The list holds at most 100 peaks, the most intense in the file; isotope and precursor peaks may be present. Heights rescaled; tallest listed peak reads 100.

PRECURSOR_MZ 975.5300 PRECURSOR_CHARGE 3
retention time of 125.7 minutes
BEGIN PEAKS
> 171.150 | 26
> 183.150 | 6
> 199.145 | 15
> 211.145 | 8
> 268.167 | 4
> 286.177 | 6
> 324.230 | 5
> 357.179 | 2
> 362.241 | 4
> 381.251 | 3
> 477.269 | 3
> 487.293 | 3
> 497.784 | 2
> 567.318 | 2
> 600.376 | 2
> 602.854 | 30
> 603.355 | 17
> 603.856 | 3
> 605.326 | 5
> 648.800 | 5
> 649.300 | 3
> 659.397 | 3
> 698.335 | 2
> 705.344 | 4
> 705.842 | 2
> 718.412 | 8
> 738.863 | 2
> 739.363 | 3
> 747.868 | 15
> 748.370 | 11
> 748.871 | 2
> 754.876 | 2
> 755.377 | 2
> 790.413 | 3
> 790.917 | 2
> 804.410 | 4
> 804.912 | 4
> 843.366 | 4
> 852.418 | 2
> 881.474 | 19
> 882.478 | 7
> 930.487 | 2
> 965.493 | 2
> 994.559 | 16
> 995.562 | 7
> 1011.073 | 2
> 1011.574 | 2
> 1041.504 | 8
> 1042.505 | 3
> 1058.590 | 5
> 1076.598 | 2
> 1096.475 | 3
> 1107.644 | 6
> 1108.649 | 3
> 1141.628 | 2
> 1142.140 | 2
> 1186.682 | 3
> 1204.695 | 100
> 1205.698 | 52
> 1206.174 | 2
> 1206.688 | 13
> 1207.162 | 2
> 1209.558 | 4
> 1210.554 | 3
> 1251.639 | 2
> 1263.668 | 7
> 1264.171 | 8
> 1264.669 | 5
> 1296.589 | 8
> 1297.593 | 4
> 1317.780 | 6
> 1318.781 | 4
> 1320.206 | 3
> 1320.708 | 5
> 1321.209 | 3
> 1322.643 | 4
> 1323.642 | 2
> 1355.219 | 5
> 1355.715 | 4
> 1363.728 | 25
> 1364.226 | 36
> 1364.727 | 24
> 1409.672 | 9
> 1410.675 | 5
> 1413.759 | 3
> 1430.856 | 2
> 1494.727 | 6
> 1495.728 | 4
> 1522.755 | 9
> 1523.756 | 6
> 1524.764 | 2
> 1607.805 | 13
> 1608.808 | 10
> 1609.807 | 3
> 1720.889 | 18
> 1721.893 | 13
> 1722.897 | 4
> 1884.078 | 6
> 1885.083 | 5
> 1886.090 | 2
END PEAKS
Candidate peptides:
  VVSLDENFHPLNELIPLLYIQDSKK (99%)
Modified residues: none | Chemical formula: C135H214N32O40 | Calculated mass: 2923.5695 Da | Share of listed intensity explained: 86% | Bond coverage: 17 of 24 | Precursor neutral mass: 2923.568 Da | Residues whose order the peaks leave open: D5-E6, N7-F8, P10-L11, N12-E13, S23-K25
Peak assignments: y10 at 1204.695 | y10 iso1 at 1205.698 | y23^2 iso1 at 1364.226 | y10^2 at 602.854 | a2 at 171.150 | y23^2 at 1363.728 | y23^2 iso2 at 1364.727 | y7 at 881.474 | b15 at 1720.889 | y10^2 iso1 at 603.355 | y8 at 994.559 | b2 at 199.145 | b13^2 at 747.868 | y10 iso2 at 1206.688 | b15 iso1 at 1721.893 | b14 at 1607.805 | b13^2 iso1 at 748.370 | b14 iso1 at 1608.808 | y21^2 iso1 at 1264.171 | y6 at 718.412 | PL internal at 211.145 | b9 at 1041.504 | y7 iso1 at 882.478 | y8 iso1 at 995.562 | y21^2 at 1263.668 | b3 at 286.177 | y9 at 1107.644 | b13 at 1494.727 | PL-28 internal at 183.150 | y11 at 1317.780 | y16 at 1884.078 | y22^2 iso1 at 1320.708 | LIP internal at 324.230 | y16 iso1 at 1885.083 | y5 at 605.326 | y21^2 iso2 at 1264.669 | y23-17^2 at 1355.219 | b15 iso2 at 1722.897 | b13 iso1 at 1495.728 | b14^2 at 804.410 | y3 at 362.241 | b14^2 iso1 at 804.912 | y23-17^2 iso1 at 1355.715 | y11 iso1 at 1318.781 | b3-18 at 268.167 | y10^2 iso2 at 603.856 | y11^2 at 659.397 | y22^2 at 1320.206 | PLLY internal at 487.293 | b9 iso1 at 1042.505 | b7-18 at 739.363 | y22^2 iso2 at 1321.209 | y9 iso1 at 1108.649 | b4-18 at 381.251 | y10-18 at 1186.682 | y4 at 477.269 | b14 iso2 at 1609.807 | y17^2 iso1 at 1011.574 | y17^2 at 1011.073 | y16 iso2 at 1886.090 | y19^2 at 1141.628 | PLLYI internal at 600.376 | b13-18^2 at 738.863 | y8^2 at 497.784 | PLNEL internal at 567.318 | b11 at 1251.639 | b13^2 iso2 at 748.871 | LNE internal at 357.179 | y12 at 1430.856 | y19^2 iso1 at 1142.140

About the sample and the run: Organism: Mus musculus. The sample: material: placental extracellular vesicles; time: embryonic day 10.5; extract: size exclusion chromatography EVs, gel band. Cleavage enzyme: trypsin. The instrument in this experiment was Orbitrap Fusion.